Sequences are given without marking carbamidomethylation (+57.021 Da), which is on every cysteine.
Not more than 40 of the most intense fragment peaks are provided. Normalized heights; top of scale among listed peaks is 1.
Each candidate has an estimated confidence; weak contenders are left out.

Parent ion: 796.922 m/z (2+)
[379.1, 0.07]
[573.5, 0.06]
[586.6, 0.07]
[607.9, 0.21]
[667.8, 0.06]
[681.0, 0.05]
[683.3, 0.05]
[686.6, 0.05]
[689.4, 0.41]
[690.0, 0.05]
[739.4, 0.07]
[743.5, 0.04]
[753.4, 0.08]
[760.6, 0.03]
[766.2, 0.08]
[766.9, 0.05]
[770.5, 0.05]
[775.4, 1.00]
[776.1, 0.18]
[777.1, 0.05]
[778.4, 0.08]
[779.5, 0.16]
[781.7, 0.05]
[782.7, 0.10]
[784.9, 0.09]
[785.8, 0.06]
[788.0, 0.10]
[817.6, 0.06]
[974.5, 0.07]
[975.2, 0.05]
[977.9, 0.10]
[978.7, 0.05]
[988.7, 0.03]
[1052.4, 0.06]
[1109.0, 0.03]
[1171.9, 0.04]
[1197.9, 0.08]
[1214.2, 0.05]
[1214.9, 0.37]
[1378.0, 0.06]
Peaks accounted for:
m/z 573.5: y5+
m/z 686.6: y6+
m/z 817.6: y7+
m/z 988.7: y8+
m/z 1214.9: y10+
m/z 607.9: y10++
m/z 1378.0: y11+
m/z 689.4: y11++
m/z 379.1: b3+
m/z 1197.9: y10-NH3+
m/z 788.0: parent-H2O++
Possible peptides:
#1 TNYPEK[Carbamyl]MLELAIK (prob. 85%)
#2 none of these (prob. 15%)
Mods: carbamylation on K6; Formula: C71H117N17O22S; Theoretical neutral mass: 1591.8280 Da; Explained intensity: 34%; Bond coverage: 6 of 12; Organism: Bacillus subtilis; Precursor neutral mass: 1591.829 Da; Order taken from the database: T1-N2, P4-E5, E9-K13

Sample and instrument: Species: Bacillus subtilis subsp. subtilis str. 168. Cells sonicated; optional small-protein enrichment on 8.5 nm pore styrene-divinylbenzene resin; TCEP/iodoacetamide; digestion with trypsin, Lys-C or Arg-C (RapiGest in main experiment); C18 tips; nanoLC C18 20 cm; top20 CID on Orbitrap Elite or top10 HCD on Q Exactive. Sample details: strain: 168 trp+; material: cells; extract: Lys-C digest; method: LTQ Orbitrap Elite, CID. The protein sample was treated with trypsin for digestion. Fragmented using CID. The fragment scans are low resolution (about ±0.5 m/z).